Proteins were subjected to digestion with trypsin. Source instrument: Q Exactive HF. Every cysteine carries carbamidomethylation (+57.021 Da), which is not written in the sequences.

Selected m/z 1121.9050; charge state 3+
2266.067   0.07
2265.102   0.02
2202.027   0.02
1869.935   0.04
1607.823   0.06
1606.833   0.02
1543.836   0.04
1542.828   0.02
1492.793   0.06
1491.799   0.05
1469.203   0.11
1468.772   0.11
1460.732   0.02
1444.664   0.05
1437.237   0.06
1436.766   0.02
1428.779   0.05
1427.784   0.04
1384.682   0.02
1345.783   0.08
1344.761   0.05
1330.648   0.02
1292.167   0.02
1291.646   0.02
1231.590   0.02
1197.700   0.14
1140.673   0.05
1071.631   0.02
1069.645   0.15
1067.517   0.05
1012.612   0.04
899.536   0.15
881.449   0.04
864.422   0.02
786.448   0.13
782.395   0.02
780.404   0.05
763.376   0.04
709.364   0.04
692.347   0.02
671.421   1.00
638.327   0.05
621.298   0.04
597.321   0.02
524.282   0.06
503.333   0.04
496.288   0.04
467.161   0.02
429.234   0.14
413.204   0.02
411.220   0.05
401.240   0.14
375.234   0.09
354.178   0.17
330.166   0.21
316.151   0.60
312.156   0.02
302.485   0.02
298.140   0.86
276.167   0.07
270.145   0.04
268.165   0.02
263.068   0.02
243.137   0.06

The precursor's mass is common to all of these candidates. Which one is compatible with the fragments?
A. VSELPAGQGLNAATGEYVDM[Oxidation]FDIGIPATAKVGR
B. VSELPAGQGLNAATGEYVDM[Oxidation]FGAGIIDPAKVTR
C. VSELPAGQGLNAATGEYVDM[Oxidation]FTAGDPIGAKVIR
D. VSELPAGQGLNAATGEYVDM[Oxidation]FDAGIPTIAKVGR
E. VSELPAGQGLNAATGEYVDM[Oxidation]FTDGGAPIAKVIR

B, i.e. VSELPAGQGLNAATGEYVDM[Oxidation]FGAGIIDPAKVTR.

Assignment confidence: 99%
Marked peaks: y6 (671.421); b3-H2O (298.140); b3 (316.151); int. SEL (330.166); int. PAGQ (354.178); y10 (1069.645); y8 (899.536); b4 (429.234); y12 (1197.700); a4 (401.240); y7 (786.448); y3 (375.234); y2 (276.167); y14 isotope (1492.793); int. PAGQGL (524.282); y11 (1140.673); b4-H2O (411.220); y13 (1344.761); y14 (1491.799); y15-CH4SO isotope (1543.836); y9 (1012.612); y4 (503.333); y15 (1606.833); int. SEL-H2O (312.156); y15-CH4SO (1542.828); b8 (782.395); int. DM[Oxidation]FG (467.161); y25^2+ (1291.646); int. DM[Oxidation] (263.068); b6 (597.321)